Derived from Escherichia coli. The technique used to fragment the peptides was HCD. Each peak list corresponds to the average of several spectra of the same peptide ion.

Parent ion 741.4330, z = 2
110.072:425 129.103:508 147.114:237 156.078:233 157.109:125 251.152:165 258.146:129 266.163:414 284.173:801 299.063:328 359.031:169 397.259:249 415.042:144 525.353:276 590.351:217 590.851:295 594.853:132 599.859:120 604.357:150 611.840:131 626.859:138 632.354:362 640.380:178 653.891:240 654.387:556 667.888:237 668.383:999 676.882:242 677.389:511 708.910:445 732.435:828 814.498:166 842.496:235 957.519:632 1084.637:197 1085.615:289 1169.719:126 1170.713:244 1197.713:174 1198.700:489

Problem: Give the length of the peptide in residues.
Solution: 12 residues.

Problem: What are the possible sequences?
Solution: RQLAYPIN(+0.98)KLHK
Reliability: 99%
Other contenders: none

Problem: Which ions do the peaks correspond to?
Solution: [(110.072, "imm(H)"), (129.103, "y1-H2O"), (147.114, "y1"), (251.152, "internal-LH"), (266.163, "y2-H2O"), (284.173, "y2"), (397.259, "y3"), (525.353, "y4"), (590.851, "b10-H2O++"), (599.859, "b10++"), (604.357, "a5"), (632.354, "b5"), (640.380, "y5"), (668.383, "b11++"), (732.435, "parent-H2O++"), (814.498, "a7"), (842.496, "b7"), (957.519, "b8"), (1085.615, "b9"), (1170.713, "a10"), (1197.713, "y10"), (1198.700, "b10")]

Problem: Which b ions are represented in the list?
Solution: b5, b7, b8, b9, b10 and b11.

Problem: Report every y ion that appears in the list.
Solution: y1, y2, y3, y4, y5 and y10.

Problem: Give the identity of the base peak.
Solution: m/z 668.383 = b11++; the first 11 residues (RQLAYPINKLH), charge 2+.

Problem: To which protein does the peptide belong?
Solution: Small ribosomal subunit protein bS6 (rpsF, P02358), residues 45 to 56.